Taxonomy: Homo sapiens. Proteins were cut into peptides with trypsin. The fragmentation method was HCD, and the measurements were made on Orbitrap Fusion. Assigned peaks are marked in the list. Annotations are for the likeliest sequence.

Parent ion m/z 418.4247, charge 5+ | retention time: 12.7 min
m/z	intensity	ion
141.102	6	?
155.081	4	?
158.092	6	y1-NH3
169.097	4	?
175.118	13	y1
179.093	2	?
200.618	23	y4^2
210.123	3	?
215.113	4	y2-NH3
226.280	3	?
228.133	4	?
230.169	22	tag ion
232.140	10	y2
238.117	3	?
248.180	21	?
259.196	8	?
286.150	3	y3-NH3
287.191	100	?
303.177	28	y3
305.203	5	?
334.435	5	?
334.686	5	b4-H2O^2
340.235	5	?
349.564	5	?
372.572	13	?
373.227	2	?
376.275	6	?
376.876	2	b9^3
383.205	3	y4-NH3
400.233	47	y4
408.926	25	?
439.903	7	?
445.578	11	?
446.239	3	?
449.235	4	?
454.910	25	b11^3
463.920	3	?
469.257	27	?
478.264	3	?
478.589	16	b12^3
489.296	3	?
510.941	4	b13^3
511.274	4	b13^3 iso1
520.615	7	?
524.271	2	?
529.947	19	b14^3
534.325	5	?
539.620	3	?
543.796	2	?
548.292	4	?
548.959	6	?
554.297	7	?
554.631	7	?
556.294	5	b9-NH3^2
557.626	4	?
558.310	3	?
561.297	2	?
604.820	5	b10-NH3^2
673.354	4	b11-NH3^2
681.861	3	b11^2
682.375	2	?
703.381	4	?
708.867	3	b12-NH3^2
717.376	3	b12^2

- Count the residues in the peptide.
  Length: 19 residues.

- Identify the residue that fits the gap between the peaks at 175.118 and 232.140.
  Here the gap is 57.022, a match for glycine (G) with its residue mass of 57.021.

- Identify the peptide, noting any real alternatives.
  (tmt)-DRGQAGASRPHAPGTPAGR (prob. 98%)

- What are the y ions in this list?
  y1, y2, y3 and y4.

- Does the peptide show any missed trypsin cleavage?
  The enzyme failed to cut after R2, giving a count of 1.

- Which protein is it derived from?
  Isoform 2 of ATP-dependent RNA helicase DDX54 (DDX54, Q8TDD1-2), residues 801 to 819.